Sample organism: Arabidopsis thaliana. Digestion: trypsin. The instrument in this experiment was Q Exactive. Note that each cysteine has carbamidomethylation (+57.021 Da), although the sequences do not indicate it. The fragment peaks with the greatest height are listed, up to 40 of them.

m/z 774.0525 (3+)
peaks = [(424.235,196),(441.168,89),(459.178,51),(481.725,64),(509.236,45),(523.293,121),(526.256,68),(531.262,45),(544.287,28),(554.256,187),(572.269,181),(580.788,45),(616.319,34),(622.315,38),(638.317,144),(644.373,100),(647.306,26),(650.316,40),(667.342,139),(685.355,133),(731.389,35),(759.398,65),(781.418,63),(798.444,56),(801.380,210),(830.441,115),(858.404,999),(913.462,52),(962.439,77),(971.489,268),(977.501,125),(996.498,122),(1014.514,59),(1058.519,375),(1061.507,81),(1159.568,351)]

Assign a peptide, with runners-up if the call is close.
{"ENTNIIIDTFTSLGYDVYGGK": "almost certain, 99%"}

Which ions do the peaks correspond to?
y(8)+ (858.404), y(10)+ (1058.519), y(11)+ (1159.568), y(9)+ (971.489), y(7)+ (801.380), b(5)-H2O+ (554.256), b(5)+ (572.269), y(6)+ (638.317), b(6)-H2O+ (667.342), b(6)+ (685.355), b(9)-H2O+ (996.498), y(5)+ (523.293), b(7)-NH3+ (781.418), b(9)+ (1014.514), b(7)+ (798.444), b(8)+ (913.462)

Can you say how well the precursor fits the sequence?
theoretical_mz=774.0496; error=+3.7 ppm.

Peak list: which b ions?
b5, b6, b7, b8 and b9.

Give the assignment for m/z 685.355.
m/z 685.355 is assigned as b(6)+, that is, the first 6 residues (ENTNII), charge 1+.

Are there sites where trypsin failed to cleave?
There are none.